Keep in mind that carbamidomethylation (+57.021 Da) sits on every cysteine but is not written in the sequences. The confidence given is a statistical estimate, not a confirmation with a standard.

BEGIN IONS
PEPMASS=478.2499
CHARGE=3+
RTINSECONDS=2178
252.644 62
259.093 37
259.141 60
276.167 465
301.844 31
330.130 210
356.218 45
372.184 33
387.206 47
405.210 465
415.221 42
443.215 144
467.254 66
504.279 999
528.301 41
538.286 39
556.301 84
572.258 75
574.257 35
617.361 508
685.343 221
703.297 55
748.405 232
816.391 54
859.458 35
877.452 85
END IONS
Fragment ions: 252.644: y4++, 259.093: int EE, 259.141: y2-NH3+, 276.167: y2+, 330.130: b3+, 356.218: int ELL, 387.206: y3-H2O+, 405.210: y3+, 415.221: a4+, 443.215: b4+, 504.279: y4+, 528.301: a5+, 538.286: b5-H2O+, 556.301: b5+, 617.361: y5+, 685.343: b6+, 748.405: y6+, 816.391: b7+, 877.452: y7+
Sequence: AEELLEMLVETR
Estimated confidence: 99%
Molecular formula: C61H105N15O22S
Mass error: -0.0 ppm
Share of listed intensity explained: 92%
Bond coverage: 8 of 11
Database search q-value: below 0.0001
From protein: Uncharacterized protein (MXAN_2433, Q1D9M0)
Residues: 75-86
Organism: Myxococcus xanthus
Observed mass: 1431.728 Da
Order not shown by the fragments: A1-E3, T11-R12

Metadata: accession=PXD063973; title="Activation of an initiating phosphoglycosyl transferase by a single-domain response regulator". Sample origin: Myxococcus xanthus DK 1622. Experimental condition: strain: DK1622 background; material: cells. Digestion of the proteins employed trypsin. Spectra were acquired by HCD fragmentation; the instrument was Orbitrap Exploris 480.